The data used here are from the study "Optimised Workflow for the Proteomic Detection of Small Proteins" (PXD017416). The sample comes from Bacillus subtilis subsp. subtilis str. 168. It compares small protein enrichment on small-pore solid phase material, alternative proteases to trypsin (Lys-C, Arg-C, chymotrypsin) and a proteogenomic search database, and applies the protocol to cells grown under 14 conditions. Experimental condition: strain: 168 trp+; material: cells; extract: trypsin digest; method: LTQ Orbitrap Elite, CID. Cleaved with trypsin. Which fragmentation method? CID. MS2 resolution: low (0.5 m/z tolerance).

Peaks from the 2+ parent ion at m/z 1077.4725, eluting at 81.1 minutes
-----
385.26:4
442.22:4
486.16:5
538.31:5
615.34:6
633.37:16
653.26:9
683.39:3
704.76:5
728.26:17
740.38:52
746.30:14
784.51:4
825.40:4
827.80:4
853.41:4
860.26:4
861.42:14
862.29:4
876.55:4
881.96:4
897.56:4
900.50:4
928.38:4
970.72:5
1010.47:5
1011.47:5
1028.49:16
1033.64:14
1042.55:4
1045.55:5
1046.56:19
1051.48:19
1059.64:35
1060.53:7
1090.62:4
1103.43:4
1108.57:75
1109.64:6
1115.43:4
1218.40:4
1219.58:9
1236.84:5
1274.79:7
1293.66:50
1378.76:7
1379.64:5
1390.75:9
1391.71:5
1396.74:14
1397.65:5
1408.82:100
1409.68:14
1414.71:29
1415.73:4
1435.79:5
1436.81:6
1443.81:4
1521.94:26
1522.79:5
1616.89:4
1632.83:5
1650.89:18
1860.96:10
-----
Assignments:
538.31  y4
653.26  y5
740.38  y6
853.41  y7
1051.48  y9
1108.57  y10
1236.84  y11
1293.66  y12
1408.82  y13
1521.94  y14
1650.89  y15
876.55  y16^2
633.37  b6
746.30  b7
861.42  b8
1046.56  b10
1103.43  b11
1414.71  b14
1616.89  b16
1860.96  b18
1033.64  y9-H2O
1090.62  y10-H2O
1219.58  y11-NH3
1390.75  y13-H2O
1632.83  y15-H2O
385.26  b4-H2O
486.16  b5-H2O
615.34  b6-H2O
728.26  b7-H2O
900.50  b9-H2O
1028.49  b10-H2O
1396.74  b14-H2O
862.29  b8 M+1
1109.64  y10 M+1
1409.68  y13 M+1
1415.73  b14 M+1
1522.79  y14 M+1
Putative IDs:
1. TGDETEIN[Deamidated]GQGPTISDEDFK 99%
PTMs: deamidation on N8 | Error: +0.9 ppm | Intensity explained: 80% | Precursor neutral mass: 2152.930 Da | Residues the ladder does not order: T1-E4, P12-T13, E17-D18, F19-K20